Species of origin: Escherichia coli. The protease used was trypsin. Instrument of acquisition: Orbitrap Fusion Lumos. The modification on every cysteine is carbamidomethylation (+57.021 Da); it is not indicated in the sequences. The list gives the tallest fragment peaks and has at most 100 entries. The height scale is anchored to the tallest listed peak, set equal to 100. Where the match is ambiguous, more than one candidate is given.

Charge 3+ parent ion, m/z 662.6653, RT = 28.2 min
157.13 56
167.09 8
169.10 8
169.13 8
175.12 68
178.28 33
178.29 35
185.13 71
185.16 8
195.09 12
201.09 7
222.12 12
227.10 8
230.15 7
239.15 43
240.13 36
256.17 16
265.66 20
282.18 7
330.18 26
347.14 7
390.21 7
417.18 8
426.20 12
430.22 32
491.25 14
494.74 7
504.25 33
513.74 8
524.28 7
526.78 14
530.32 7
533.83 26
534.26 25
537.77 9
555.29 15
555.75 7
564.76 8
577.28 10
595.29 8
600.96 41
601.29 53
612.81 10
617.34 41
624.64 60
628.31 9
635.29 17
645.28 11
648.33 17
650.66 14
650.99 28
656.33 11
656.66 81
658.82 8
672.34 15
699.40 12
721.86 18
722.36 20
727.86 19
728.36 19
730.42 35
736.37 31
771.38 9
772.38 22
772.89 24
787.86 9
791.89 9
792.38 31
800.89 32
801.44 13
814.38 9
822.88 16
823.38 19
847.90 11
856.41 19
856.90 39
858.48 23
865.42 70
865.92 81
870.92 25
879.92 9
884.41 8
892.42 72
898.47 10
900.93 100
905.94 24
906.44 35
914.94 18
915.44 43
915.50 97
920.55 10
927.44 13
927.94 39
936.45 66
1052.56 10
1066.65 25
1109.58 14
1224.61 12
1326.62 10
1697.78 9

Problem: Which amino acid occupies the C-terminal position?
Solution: R, that is, arginine.

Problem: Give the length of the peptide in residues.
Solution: It contains 18 residues.

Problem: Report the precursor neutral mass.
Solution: 1984.974 Da, found by subtracting 1.00728 from the m/z and multiplying the difference by 3.

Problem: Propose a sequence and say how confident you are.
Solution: {"QKGETFADGHGQLLNTNR": 0.99}

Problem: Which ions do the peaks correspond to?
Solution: y1 at 175.12, b2-H2O at 239.15, b2-NH3 at 240.13, y3 at 390.21, b4-NH3 at 426.20, y4 at 504.25, y9^2 at 526.78, y10^2 at 555.29, b11-H2O^2 at 555.75, b11^2 at 564.76, y16^3 at 577.28, y11^2 at 612.81, y5 at 617.34, y12^2 at 648.33, parent-H2O^3 at 656.66, y13^2 at 721.86, y13^2+i at 722.36, y6 at 730.42, y14^2 at 772.38, y14^2+i at 772.89, y16-H2O^2 at 856.41, y16-NH3^2 at 856.90, y7 at 858.48, y16^2 at 865.42, y16^2+i at 865.92, y8-NH3 at 898.47, b17^2 at 906.44, y8 at 915.50, y9 at 1052.56, y10 at 1109.58, y11 at 1224.61